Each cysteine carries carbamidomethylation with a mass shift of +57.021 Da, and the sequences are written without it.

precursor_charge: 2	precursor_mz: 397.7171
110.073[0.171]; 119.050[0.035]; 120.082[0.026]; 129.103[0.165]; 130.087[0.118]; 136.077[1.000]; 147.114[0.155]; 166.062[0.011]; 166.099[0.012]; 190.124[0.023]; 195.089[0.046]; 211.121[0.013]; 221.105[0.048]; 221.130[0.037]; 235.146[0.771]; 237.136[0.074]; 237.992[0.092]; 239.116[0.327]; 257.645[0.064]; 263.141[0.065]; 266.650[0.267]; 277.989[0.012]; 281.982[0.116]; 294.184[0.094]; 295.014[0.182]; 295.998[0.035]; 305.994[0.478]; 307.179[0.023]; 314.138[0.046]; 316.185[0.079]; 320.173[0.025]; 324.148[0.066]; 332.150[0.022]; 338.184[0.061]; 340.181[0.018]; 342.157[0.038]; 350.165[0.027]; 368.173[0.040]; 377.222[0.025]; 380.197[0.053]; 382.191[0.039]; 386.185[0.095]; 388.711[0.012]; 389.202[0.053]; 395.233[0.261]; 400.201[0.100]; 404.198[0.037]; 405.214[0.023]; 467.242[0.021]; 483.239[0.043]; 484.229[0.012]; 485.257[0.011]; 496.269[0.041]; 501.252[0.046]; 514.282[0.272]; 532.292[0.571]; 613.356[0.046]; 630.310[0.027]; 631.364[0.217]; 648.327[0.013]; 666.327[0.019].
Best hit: YVHTFK (confidence 98%)
Elemental formula: C39H55N9O9; Calculated mass: 793.4123 Da; Intensity explained: 78%; Source protein: Alpha-1,3-mannosyl-glycoprotein 4-beta-N-acetylglucosaminyltransferase C (MGAT4C, Q9UBM8); Protein's organism: Homo sapiens; Order not shown by the fragments: none
Fragment ions:
110.073[0.171] "imm(H)"; 119.050[0.035] "?"; 120.082[0.026] "imm(F)"; 129.103[0.165] "y1-H2O"; 130.087[0.118] "y1-NH3"; 136.077[1.000] "imm(Y)"; 147.114[0.155] "y1"; 166.062[0.011] "?"; 166.099[0.012] "?"; 190.124[0.023] "?"; 195.089[0.046] "?"; 211.121[0.013] "internal HT-CO"; 221.105[0.048] "internal HT-H2O"; 221.130[0.037] "?"; 235.146[0.771] "a2"; 237.136[0.074] "internal VH"; 237.992[0.092] "?"; 239.116[0.327] "internal HT"; 257.645[0.064] "y4-H2O++"; 263.141[0.065] "b2"; 266.650[0.267] "y4++"; 277.989[0.012] "?"; 281.982[0.116] "?"; 294.184[0.094] "y2"; 295.014[0.182] "?"; 295.998[0.035] "?"; 305.994[0.478] "?"; 307.179[0.023] "y5-H2O++"; 314.138[0.046] "?"; 316.185[0.079] "y5++"; 320.173[0.025] "internal VHT-H2O"; 324.148[0.066] "?"; 332.150[0.022] "?"; 338.184[0.061] "internal VHT"; 340.181[0.018] "?"; 342.157[0.038] "?"; 350.165[0.027] "?"; 368.173[0.040] "internal HTF-H2O"; 377.222[0.025] "y3-H2O"; 380.197[0.053] "?"; 382.191[0.039] "b3-H2O"; 386.185[0.095] "internal HTF"; 388.711[0.012] "precursor-H2O++"; 389.202[0.053] "precursor-NH3++"; 395.233[0.261] "y3"; 400.201[0.100] "b3"; 404.198[0.037] "?"; 405.214[0.023] "?"; 467.242[0.021] "?"; 483.239[0.043] "b4-H2O"; 484.229[0.012] "?"; 485.257[0.011] "internal VHTF"; 496.269[0.041] "?"; 501.252[0.046] "b4"; 514.282[0.272] "y4-H2O"; 532.292[0.571] "y4"; 613.356[0.046] "y5-H2O"; 630.310[0.027] "b5-H2O"; 631.364[0.217] "y5"; 648.327[0.013] "?"; 666.327[0.019] "?".

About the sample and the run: Sampled organism(s): Homo sapiens. The protein sample was treated with trypsin for digestion. Fragmentation type: HCD.